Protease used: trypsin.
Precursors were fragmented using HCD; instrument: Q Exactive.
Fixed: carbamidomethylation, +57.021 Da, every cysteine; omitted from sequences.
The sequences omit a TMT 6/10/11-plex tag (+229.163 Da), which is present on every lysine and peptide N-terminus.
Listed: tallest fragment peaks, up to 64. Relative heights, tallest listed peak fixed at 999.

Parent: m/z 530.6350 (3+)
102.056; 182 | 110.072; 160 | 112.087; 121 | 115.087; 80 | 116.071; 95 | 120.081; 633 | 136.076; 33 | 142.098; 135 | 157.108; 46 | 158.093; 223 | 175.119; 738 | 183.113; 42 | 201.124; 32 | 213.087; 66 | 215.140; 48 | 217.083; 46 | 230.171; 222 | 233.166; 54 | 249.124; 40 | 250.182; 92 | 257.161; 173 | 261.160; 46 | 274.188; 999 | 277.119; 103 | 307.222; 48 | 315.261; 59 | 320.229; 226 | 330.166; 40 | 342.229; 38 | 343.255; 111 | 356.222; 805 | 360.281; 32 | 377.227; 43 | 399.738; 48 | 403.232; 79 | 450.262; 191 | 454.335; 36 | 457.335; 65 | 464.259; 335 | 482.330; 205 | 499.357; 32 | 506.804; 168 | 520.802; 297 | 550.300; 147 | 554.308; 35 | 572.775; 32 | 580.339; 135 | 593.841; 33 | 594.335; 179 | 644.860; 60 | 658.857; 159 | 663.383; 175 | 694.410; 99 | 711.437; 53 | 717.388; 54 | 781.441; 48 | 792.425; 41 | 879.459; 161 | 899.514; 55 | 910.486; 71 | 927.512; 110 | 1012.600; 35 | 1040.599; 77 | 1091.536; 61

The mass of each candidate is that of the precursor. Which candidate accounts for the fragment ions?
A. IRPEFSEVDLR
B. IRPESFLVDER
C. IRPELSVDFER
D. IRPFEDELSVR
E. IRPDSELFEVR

Candidate E. Per candidate, the matched b and y ions number 7 for A, 5 for B, 5 for C, 7 for D and 20 for E.

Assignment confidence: high, 99%
Labelled peaks: y2 at 274.188, b4^2+ at 356.222, y1 at 175.119, imm F at 120.081, b6^2+ at 464.259, b7^2+ at 520.802, y1-NH3 at 158.093, tag ion at 230.171, b2-NH3 at 482.330, imm E at 102.056, b8^2+ at 594.335, y5 at 663.383, y2-NH3 at 257.161, y7 at 879.459, b9^2+ at 658.857, y4 at 550.300, imm R-NH3 at 112.087, b1 at 343.255, b6 at 927.512, int. FE at 277.119, b4-NH3 at 694.410, b2^2+ at 250.182, y3 at 403.232, b7 at 1040.599, b6-NH3 at 910.486, int. PD at 213.087, y9 at 1091.536, a1 at 315.261, a6 at 899.514, int. LF-CO at 233.166, b4 at 711.437, b5-NH3 at 781.441, b5^2+ at 399.738, y1-H2O at 157.108, int. SE at 217.083, int. LF at 261.160, y6 at 792.425, int. FE-CO at 249.124, int. SEL at 330.166, a7 at 1012.600, b2 at 499.357